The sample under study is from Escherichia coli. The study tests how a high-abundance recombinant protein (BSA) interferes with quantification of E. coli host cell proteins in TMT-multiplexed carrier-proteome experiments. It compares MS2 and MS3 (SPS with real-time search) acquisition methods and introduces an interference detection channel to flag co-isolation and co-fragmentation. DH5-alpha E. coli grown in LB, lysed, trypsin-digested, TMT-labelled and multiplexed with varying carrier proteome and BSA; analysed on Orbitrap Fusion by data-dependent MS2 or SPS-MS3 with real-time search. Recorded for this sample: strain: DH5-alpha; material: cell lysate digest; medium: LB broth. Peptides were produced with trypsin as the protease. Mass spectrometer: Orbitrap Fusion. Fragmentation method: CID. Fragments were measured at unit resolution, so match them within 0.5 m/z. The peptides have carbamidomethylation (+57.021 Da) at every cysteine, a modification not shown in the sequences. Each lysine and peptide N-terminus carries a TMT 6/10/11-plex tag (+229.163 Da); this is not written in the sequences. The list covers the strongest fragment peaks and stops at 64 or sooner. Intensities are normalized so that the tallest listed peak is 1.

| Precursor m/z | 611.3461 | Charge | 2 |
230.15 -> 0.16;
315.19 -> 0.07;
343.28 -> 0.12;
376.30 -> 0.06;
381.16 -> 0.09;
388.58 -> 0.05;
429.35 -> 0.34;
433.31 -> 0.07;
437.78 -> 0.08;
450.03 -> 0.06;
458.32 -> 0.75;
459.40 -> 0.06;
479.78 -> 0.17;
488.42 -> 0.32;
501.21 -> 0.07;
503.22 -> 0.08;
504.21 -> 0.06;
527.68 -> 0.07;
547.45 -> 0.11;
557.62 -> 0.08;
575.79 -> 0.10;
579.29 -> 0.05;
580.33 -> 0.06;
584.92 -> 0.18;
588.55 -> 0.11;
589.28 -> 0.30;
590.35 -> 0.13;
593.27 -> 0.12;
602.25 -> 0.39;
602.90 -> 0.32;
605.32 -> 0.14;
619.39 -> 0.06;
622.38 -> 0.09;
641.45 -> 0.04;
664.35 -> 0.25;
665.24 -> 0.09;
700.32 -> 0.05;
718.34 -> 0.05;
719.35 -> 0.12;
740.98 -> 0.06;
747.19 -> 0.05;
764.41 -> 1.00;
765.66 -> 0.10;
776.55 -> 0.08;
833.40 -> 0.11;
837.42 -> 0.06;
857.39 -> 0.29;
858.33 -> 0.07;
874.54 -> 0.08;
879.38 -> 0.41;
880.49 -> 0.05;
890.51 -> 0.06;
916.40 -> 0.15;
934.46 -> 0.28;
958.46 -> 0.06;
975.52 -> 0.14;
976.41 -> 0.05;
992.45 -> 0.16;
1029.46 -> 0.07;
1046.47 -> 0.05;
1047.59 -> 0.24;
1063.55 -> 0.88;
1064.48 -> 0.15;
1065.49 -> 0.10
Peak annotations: 503.22 (y5); 764.41 (y7); 879.38 (y8); 343.28 (b1); 458.32 (b2); 605.32 (b3); 719.35 (b4); 776.55 (b5); 833.40 (b6); 934.46 (b7); 1047.59 (b8); 916.40 (b7-H2O); 1029.46 (b8-H2O); 315.19 (a1); 602.25 (prec-H2O++); 459.40 (b2 isotope); 880.49 (y8 isotope)
Putative peptide: IDFNGGTLR
Confidence in the match: near certain
Error: +4.9 ppm
Matched intensity: 40%
Backbone bonds with an ion: 8 of 8
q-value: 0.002
Specificity: one end was not made by the enzyme
Order not fixed by the main ion series: none